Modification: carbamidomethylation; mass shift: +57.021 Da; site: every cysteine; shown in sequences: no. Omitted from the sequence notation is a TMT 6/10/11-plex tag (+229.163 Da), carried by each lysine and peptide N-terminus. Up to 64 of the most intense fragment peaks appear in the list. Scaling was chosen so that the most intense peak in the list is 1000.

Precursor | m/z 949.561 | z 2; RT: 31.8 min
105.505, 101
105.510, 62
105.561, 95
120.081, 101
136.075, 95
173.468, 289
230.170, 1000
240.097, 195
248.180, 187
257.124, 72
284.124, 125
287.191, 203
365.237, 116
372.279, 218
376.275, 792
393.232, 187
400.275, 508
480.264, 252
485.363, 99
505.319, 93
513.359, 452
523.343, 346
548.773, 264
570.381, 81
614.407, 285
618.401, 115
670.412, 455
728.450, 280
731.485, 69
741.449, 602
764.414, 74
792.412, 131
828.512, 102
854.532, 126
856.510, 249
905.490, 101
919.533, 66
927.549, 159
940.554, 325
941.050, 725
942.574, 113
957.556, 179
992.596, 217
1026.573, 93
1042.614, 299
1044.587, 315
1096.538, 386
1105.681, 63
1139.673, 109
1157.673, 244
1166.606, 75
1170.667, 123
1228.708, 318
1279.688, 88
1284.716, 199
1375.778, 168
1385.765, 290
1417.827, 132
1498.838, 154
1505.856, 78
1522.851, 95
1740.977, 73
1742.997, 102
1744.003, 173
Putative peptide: GILTNQTSIAFFK (prob. 0.99)
Chemical formula: C83[13C]8H146N18[15N]2O23 | Calculated monoisotopic mass: 1897.1079 Da | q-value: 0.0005 | Source protein: Vesicular-fusion protein SEC18 (CTHT_0006660, G0RYH0) | Protein positions: 302-314 | Organism: Chaetomium thermophilum | Precursor neutral mass: 1897.107 Da | Stretches of unproven order: none
Matched peaks:
105.505, 101 [n/a]
105.510, 62 [n/a]
105.561, 95 [n/a]
120.081, 101 [immonium F]
136.075, 95 [n/a]
173.468, 289 [n/a]
230.170, 1000 [whole tag]
240.097, 195 [n/a]
248.180, 187 [n/a]
257.124, 72 [n/a]
284.124, 125 [n/a]
287.191, 203 [b1]
365.237, 116 [n/a]
372.279, 218 [a2]
376.275, 792 [y1]
393.232, 187 [n/a]
400.275, 508 [b2]
480.264, 252 [n/a]
485.363, 99 [a3]
505.319, 93 [n/a]
513.359, 452 [b3]
523.343, 346 [y2]
548.773, 264 [n/a]
570.381, 81 [n/a]
614.407, 285 [b4]
618.401, 115 [n/a]
670.412, 455 [y3]
728.450, 280 [b5]
731.485, 69 [n/a]
741.449, 602 [y4]
764.414, 74 [n/a]
792.412, 131 [n/a]
828.512, 102 [a6]
854.532, 126 [y5]
856.510, 249 [b6]
905.490, 101 [n/a]
919.533, 66 [n/a]
927.549, 159 [n/a]
940.554, 325 [parent-18^2]
941.050, 725 [parent-17^2]
942.574, 113 [n/a]
957.556, 179 [b7]
992.596, 217 [n/a]
1026.573, 93 [b8-18]
1042.614, 299 [y7]
1044.587, 315 [b8]
1096.538, 386 [n/a]
1105.681, 63 [n/a]
1139.673, 109 [n/a]
1157.673, 244 [b9]
1166.606, 75 [n/a]
1170.667, 123 [y8]
1228.708, 318 [b10]
1279.688, 88 [n/a]
1284.716, 199 [y9]
1375.778, 168 [b11]
1385.765, 290 [y10]
1417.827, 132 [n/a]
1498.838, 154 [y11]
1505.856, 78 [n/a]
1522.851, 95 [b12]
1740.977, 73 [n/a]
1742.997, 102 [n/a]
1744.003, 173 [n/a]

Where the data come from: The sample under study is from Thermochaetoides thermophila. Recorded for this sample: strain: CGMCC 3.17990; material: mycelium; medium: CCM medium; time: 3 days growth; temperature: 30, 50 and 55 °C mixed in one TMT set; fraction: 16. Protease for the digest: trypsin. The peptide ions were fragmented by HCD; the mass spectrometer was Q Exactive Plus.